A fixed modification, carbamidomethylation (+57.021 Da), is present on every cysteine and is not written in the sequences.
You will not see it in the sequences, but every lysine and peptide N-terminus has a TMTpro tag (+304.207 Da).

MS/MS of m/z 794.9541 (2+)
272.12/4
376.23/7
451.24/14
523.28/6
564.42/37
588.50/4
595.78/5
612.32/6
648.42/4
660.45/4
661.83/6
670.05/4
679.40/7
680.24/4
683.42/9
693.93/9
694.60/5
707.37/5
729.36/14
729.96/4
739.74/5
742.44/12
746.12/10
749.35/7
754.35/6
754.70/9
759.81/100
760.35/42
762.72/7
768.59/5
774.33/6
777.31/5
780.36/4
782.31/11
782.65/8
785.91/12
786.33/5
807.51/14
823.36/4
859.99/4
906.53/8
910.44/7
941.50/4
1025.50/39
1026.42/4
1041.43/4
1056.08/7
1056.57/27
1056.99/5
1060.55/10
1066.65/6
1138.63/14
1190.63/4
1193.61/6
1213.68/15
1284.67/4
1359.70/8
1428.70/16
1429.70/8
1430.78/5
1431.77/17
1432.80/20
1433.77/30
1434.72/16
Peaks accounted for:
  1025.50 b7
  564.42 y2
  1213.68 y8
  1138.63 b8
  451.24 y1
  807.51 y5
  785.91 precursor-H2O 2+
  782.31 b4
  683.42 b3
  906.53 y6
  910.44 b6
  376.23 b1
  679.40 y3
  523.28 b2
  1066.65 y7
  1026.42 b7 isotope
ID: AFCVGADLK
P(correct): 99%
Theoretical neutral mass: 1587.8940 Da; Error: -0.2 ppm; Share of listed intensity explained: 29%; Bonds covered: 7 of 8

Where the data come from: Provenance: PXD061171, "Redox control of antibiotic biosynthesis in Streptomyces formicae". Species: Streptomyces formicae. Digestion of the proteins employed trypsin. Instrument: Orbitrap Eclipse (fragmentation by CID). Low-resolution MS/MS; allow 0.5 m/z on fragment masses.